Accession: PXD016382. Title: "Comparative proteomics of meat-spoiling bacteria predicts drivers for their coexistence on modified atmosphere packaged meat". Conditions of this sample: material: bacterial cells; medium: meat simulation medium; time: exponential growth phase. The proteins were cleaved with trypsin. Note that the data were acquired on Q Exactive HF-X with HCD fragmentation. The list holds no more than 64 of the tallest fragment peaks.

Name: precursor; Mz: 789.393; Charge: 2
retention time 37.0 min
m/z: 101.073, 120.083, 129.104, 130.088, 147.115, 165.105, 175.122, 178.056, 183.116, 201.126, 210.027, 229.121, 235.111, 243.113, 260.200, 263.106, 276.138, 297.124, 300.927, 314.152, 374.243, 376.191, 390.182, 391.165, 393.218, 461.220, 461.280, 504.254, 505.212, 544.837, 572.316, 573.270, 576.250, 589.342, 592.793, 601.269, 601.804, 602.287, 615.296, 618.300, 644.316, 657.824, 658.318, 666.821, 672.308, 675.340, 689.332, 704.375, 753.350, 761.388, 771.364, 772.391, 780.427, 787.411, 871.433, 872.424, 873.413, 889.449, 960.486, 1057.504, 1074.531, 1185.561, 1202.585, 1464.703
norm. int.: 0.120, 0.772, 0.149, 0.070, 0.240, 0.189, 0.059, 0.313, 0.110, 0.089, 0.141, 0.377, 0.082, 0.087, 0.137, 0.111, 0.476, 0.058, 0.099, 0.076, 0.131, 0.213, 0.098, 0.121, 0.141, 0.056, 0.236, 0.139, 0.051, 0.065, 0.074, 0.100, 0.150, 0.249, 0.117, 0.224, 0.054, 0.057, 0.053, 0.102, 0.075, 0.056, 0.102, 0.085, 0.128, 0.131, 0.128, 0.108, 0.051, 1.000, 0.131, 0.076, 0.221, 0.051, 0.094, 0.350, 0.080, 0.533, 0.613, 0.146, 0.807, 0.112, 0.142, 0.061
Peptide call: IDFQNAQGDQSNLK 98%
Modified residues: none; Molecular formula: C66H104N20O25; Calculated mass: 1576.7481 Da; Measured neutral mass: 1576.771 Da; Order not fixed by the main ion series: none
Assigned peaks:
mz,ion
147.115,y1
260.200,y2
374.243,y3
461.280,y4
589.342,y5
704.375,y6
761.388,y7
889.449,y8
960.486,y9
1074.531,y10
1202.585,y11
601.804,y11^2
675.340,y12^2
1464.703,y13
229.121,b2
376.191,b3
504.254,b4
618.300,b5
689.332,b6
129.104,y1-H2O
130.088,y1-NH3
572.316,y5-NH3
871.433,y8-H2O
872.424,y8-NH3
1057.504,y10-NH3
1185.561,y11-NH3
592.793,y11-H2O^2
666.821,y12-NH3^2
601.269,b5-NH3
672.308,b6-NH3
201.126,a2
235.111,internal DF-CO
243.113,internal QN
263.106,internal DF
276.138,internal FQ
314.152,internal QNA
390.182,internal FQN
391.165,internal DFQ
461.220,internal FQNA
505.212,internal DFQN
101.073,imm(Q)
120.083,imm(F)